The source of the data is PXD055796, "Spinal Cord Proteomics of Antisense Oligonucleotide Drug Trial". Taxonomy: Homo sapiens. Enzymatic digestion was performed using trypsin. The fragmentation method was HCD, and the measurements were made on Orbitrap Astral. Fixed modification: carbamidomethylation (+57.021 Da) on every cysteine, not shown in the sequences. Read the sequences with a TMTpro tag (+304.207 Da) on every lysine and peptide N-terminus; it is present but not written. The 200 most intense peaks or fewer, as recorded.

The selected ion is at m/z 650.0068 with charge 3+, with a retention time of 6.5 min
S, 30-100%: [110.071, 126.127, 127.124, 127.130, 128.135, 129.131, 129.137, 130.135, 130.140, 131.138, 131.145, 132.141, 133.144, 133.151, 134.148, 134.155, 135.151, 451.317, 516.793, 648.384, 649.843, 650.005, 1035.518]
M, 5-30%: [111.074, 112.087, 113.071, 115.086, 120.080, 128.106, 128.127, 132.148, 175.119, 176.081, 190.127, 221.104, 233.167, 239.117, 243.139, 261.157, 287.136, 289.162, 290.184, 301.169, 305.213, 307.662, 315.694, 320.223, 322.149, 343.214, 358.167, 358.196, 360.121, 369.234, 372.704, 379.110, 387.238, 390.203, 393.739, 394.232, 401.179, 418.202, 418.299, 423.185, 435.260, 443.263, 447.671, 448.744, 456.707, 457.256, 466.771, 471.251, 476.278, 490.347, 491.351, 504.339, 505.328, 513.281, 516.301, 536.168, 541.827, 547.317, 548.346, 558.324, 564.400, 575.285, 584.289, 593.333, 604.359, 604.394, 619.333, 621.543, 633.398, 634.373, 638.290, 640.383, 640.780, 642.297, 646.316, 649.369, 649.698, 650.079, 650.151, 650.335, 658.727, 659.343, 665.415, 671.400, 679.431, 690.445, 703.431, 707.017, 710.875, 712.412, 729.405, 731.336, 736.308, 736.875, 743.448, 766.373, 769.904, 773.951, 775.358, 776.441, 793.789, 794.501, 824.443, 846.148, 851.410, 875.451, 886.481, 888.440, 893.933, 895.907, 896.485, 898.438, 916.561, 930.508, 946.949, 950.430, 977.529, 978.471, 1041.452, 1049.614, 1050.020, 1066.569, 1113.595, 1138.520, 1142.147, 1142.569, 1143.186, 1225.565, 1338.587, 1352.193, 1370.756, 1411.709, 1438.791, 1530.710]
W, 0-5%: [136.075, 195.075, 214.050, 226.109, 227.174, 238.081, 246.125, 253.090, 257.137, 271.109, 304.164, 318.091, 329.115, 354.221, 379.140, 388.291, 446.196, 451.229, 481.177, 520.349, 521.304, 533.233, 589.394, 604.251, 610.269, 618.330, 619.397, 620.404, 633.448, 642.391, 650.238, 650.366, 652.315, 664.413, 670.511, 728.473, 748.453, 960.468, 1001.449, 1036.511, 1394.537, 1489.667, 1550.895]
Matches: {"LTEQHFIELDENR": "high, 99%"}
Elemental formula: C79[13C]7H135N21[15N]2O28; Monoisotopic mass: 1947.0022 Da; Share of listed intensity explained: 52%; Cleavages seen: 11 of 12; Protein match: Structural maintenance of chromosomes protein 5 (SMC5, Q8IY18); Location: 797-809; Protein's organism: Homo sapiens
Labelled peaks: 110.071 (immonium H); 133.144 (tag reporter); 129.137 (tag reporter); 132.141 (tag reporter); 135.151 (tag reporter); 650.005 (precursor+++); 126.127 (tag reporter); 127.130 (tag reporter); 127.124 (tag reporter); 131.138 (tag reporter); 648.384 (b3+); 130.135 (tag reporter); 130.140 (tag reporter); 131.145 (tag reporter); 134.155 (tag reporter); 134.148 (tag reporter); 128.135 (tag reporter); 1035.518 (y8+); 133.151 (tag reporter); 129.131 (tag reporter); 132.148 (tag reporter); 776.441 (b4+); 128.127 (tag reporter); 418.299 (b1+); 888.440 (y7+); 457.256 (b5++); 305.213 (whole tag); 418.202 (y3+); 646.316 (y5+); 775.358 (y6+); 120.080 (immonium F); 642.297 (y10-NH3++); 896.485 (b5-NH3+); 112.087 (immonium R-NH3); 448.744 (b5-NH3++); 111.074 (immonium H isotope); 401.179 (y3-NH3+); 390.203 (int(FIE)); 289.162 (y2+); 175.119 (y1+); 1530.710 (y12+); 533.233 (y4+); 748.453 (a4+)